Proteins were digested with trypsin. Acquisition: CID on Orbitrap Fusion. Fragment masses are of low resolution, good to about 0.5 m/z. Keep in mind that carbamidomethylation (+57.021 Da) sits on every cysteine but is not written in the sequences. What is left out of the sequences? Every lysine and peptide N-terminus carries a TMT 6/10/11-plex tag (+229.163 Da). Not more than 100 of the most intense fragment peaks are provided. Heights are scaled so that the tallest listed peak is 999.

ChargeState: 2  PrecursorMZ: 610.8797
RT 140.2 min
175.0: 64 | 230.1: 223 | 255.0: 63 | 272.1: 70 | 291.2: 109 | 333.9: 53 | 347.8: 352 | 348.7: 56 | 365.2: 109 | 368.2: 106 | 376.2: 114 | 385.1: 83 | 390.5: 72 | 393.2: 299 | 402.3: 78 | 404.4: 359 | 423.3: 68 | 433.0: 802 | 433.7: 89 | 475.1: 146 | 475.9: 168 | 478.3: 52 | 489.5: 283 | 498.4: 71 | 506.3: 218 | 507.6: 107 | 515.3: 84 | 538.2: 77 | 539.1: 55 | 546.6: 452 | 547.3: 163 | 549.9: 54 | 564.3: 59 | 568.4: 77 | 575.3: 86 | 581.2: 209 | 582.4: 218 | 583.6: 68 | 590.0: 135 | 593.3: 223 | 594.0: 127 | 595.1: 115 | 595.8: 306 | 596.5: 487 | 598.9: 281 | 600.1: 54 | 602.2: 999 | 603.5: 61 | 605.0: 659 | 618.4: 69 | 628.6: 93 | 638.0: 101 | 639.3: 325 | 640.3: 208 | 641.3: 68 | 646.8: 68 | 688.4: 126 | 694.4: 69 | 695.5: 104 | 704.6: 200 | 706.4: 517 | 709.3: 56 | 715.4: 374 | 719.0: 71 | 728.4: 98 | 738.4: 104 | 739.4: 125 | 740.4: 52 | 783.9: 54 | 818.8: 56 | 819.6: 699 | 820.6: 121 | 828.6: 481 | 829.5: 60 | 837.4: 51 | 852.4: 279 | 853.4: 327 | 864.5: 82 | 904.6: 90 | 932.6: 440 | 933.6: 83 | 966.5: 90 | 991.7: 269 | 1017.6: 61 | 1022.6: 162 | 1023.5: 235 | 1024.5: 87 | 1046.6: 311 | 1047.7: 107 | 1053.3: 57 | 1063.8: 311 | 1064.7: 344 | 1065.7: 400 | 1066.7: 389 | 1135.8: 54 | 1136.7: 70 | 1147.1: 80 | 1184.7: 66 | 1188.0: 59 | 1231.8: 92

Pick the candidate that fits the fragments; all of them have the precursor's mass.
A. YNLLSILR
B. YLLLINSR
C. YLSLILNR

The answer is C. b and y ion matches: 7 for A, 9 for B and 13 for C.

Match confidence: high
Interpreted peaks:
y1 175.0
y3 402.3
y4 515.3
y6 715.4
y7 828.6
b1 393.2
b2 506.3
b3 593.3
b4 706.4
b5 819.6
b6 932.6
b7 1046.6
y2-NH3 272.1
y4-NH3 498.4
b3-H2O 575.3
b4-H2O 688.4
a1 365.2
a2 478.3
a6 904.6
parent-H2O^2+ 602.2
b5 M+1 820.6
y7 M+1 829.5
b6 M+1 933.6
b7 M+1 1047.7